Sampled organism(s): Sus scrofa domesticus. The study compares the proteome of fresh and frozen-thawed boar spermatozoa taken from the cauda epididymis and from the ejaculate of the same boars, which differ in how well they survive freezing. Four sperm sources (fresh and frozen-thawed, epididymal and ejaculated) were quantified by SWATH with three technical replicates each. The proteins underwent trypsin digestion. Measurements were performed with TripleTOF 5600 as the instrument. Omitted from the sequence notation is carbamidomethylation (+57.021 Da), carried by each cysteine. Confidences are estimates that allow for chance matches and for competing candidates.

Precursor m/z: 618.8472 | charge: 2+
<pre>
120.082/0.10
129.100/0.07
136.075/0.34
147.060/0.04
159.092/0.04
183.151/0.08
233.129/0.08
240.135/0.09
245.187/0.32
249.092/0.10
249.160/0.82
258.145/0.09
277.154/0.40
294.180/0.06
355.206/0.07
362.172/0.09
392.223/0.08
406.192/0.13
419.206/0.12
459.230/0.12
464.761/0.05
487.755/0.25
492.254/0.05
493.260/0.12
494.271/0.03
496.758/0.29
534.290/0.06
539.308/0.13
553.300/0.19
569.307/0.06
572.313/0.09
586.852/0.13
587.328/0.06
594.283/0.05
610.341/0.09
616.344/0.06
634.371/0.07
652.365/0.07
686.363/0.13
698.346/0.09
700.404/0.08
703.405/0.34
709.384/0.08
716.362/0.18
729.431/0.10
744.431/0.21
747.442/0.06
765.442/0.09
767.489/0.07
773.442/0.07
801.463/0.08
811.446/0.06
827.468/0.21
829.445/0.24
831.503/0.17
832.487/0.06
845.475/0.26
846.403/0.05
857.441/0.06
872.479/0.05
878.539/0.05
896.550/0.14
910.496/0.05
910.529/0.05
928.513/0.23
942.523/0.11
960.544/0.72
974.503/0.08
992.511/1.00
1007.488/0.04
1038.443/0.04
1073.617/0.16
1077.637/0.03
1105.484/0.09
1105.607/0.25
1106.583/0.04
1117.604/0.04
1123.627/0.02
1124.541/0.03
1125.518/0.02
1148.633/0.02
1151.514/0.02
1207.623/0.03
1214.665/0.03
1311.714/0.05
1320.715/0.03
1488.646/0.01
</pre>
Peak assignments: 245.187 [y2+ +LL] | 392.223 [y3+ +M[Oxidation]] | 493.260 [y4+ +T] | 703.405 [y6+ +PI] | 831.503 [y7+ +K] | 960.544 [y8+ +E] | 1073.617 [y9+ +L] | 277.154 [b2+ +YL] | 406.192 [b3+ +E] | 534.290 [b4+ +K] | 744.431 [b6+ +PI] | 845.475 [b7+ +T] | 992.511 [b8+ +M[Oxidation]] | 496.758 [b8++] | 1105.607 [b9+ +L] | 553.300 [b9++] | 896.550 [y8-CH4SO+] | 942.523 [y8-H2O+] | 827.468 [b7-H2O+] | 928.513 [b8-CH4SO+] | 974.503 [b8-H2O+] | 487.755 [b8-H2O++] | 249.160 [a2+] | 586.852 [precursor-CH4SO++] | 610.341 [precursor-NH3++] | 240.135 [internal-EK-H2O] | 249.092 [internal-TM[Oxidation]] | 258.145 [internal-EK] | 362.172 [internal-ITM[Oxidation]] | 459.230 [internal-PITM[Oxidation]] | 572.313 [internal-PITM[Oxidation]L] | 136.075 [immonium Y]
Matches:
#1 YLEKPITM[Oxidation]LL, probability 99%
PTMs: oxidation on M8 | Molecular formula: C58H97N11O16S | Mass error: -3.0 ppm | Matched intensity: 68% | Backbone bonds with an ion: 8 of 9 | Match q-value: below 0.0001 | Precursor neutral mass: 1235.680 Da